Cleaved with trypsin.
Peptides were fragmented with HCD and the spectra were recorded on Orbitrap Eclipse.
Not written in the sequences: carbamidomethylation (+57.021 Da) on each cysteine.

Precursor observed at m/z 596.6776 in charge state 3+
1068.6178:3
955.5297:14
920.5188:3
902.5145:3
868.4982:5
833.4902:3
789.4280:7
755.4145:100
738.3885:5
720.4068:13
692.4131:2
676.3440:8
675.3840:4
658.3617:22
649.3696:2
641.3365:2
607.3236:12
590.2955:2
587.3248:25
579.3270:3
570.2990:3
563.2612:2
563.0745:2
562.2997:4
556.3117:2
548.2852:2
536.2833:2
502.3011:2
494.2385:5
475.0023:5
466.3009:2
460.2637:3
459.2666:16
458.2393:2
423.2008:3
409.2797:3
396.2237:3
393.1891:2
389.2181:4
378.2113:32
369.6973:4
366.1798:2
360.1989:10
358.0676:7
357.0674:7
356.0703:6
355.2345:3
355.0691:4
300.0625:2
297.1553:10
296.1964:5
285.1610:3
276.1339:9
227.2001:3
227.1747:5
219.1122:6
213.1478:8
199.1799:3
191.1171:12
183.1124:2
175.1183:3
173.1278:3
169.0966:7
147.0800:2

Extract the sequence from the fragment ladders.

For precursor m/z 596.6776 and charge 3+: neutral mass 1787.011 Da.

y ladder (C-terminus first), start = water + proton (19.018):
y1 175.1183: +156.1005 = R
y3 360.1989: +185.0806 = a mass that would fit A + N, or G + Q
y4 459.2666: +99.0677 = V
y5 587.3248: +128.0582 = Q
y6 658.3617: +71.0369 = A
y7 755.4145: +97.0528 = P
y8 868.4982: +113.0837 = L/I
y9 955.5297: +87.0315 = S
y10 1068.6178: +113.0881 = L/I
Step from the last y ion to MH+: 719.40 = a stretch that the mass alone does not identify

The b series goes from the N-terminus, and its starting value is a proton (1.007):
b2 219.1122: +218.1049 = a mass that would fit A + F
b3 366.1798: +147.0676 = F
b4 494.2385: +128.0587 = Q
b5 607.3236: +113.0851 = L/I
b6 720.4068: +113.0832 = L/I
b7 833.4902: +113.0834 = L/I
b8 920.5188: +87.0286 = S

Result: [218.1049]FQLLLSLPAQV[185.0806]R, incomplete where a mass is shown. Any L could be I.

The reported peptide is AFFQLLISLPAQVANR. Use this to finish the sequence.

AF accounts for the 218.1049 gap (calc. 218.106).
AN accounts for the 185.0806 gap (calc. 185.080).
The peptide's calculated mass is 1787.009 Da.

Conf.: 99%
Assigned peaks:
755.4145: y7
378.2113: y7++
587.3248: y5
658.3617: y6
459.2666: y4
955.5297: y9
720.4068: b6
191.1171: a2
607.3236: b5
360.1989: y3
297.1553: int(PAQ)
276.1339: int(FQ)
169.0966: int(PA)
219.1122: b2
494.2385: b4
227.1747: int(LL)
738.3885: y7-NH3
868.4982: y8
389.2181: int(FQL)
369.6973: y7-NH3++
199.1799: int(LL-CO)
175.1183: y1
396.2237: int(PAQV)
833.4902: b7
579.3270: a5
920.5188: b8
902.5145: b8-H2O
1068.6178: y10
570.2990: y5-NH3
355.2345: int(QLL)
423.2008: int(FFQ)
692.4131: a6
641.3365: y6-NH3
590.2955: b5-NH3
366.1798: b3
502.3011: int(FQLL)
536.2833: int(FFQL)